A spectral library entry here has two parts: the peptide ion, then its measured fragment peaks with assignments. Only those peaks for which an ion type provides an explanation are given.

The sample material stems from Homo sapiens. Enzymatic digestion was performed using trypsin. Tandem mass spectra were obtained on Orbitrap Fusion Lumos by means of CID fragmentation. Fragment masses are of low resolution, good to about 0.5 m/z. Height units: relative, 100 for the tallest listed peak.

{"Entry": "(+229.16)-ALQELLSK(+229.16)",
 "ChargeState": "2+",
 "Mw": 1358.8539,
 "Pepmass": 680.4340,
 "peak_list": {"273.23": [19, "a1+"], "301.14": [54, "b1+"], "376.14": [67, "y1+"], "386.17": [15, "a2+"], "414.16": [50, "b2+"], "463.15": [100, "y2+"], "464.24": [14, "y2+ isotope"], "542.16": [58, "b3+"], "543.12": [10, "b3+ isotope"], "576.18": [70, "y3+"], "577.30": [19, "y3+ isotope"], "689.35": [65, "y4+"], "690.33": [17, "y4+ isotope"], "784.33": [94, "b5+"], "785.37": [15, "b5+ isotope"], "818.38": [56, "y5+"], "819.46": [20, "y5+ isotope"], "897.56": [85, "b6+"], "898.70": [14, "b6+ isotope"], "929.37": [23, "y6-NH3+"], "946.40": [60, "y6+"], "947.45": [23, "y6+ isotope"], "984.43": [35, "b7+"], "1059.55": [60, "y7+"], "1060.65": [16, "y7+ isotope"]}}
How sure: high, 99%

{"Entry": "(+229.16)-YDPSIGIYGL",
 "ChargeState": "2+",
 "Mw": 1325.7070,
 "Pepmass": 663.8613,
 "peak_list": {"352.02": [47, "y3+"], "352.91": [9, "y3+ isotope"], "465.12": [6, "y4+"], "508.07": [20, "b2+"], "522.10": [29, "y5+"], "523.10": [9, "y5+ isotope"], "635.18": [12, "y6+"], "654.81": [89, "parent-H2O++"], "692.17": [14, "b4+"], "787.20": [6, "b5-H2O+"], "805.22": [43, "b5+"], "806.27": [10, "b5+ isotope"], "862.21": [14, "b6+"], "863.28": [8, "b6+ isotope"], "975.33": [100, "b7+"], "976.37": [45, "b7+ isotope"]}}
How sure: high, 99%

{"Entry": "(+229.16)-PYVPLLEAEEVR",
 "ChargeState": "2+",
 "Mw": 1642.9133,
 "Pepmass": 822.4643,
 "peak_list": {"386.09": [9, "y3-NH3+"], "403.10": [9, "y3+"], "462.06": [17, "a2+"], "490.10": [59, "b2+"], "491.01": [10, "b2+ isotope"], "561.19": [25, "a3+"], "589.19": [80, "b3+"], "590.18": [13, "b3+ isotope"], "603.12": [27, "y5+"], "714.15": [8, "y6-H2O+"], "813.62": [20, "parent-H2O++"], "845.35": [14, "y7+"], "912.45": [16, "b6+"], "958.54": [6, "y8+"], "1041.47": [23, "b7+"], "1042.48": [8, "b7+ isotope"], "1055.35": [100, "y9+"], "1056.36": [48, "y9+ isotope"], "1154.51": [10, "y10+"], "1241.41": [13, "b9+"], "1317.60": [6, "y11+"], "1370.58": [25, "b10+"], "1371.68": [11, "b10+ isotope"], "1469.64": [7, "b11+"]}}
How sure: high, 99%

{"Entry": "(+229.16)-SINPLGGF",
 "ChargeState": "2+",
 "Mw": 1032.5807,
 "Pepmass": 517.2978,
 "peak_list": {"165.85": [4, "y1+"], "223.31": [30, "y2+"], "280.18": [41, "y3+"], "430.23": [4, "b2+"], "490.15": [48, "y5+"], "491.09": [8, "y5+ isotope"], "508.31": [67, "parent-H2O++"], "544.15": [72, "b3+"], "545.19": [8, "b3+ isotope"], "604.09": [4, "y6+"], "754.31": [100, "b5+"], "755.35": [20, "b5+ isotope"], "811.40": [74, "b6+"], "812.52": [11, "b6+ isotope"], "868.34": [69, "b7+"], "869.47": [16, "b7+ isotope"]}}
How sure: high, 99%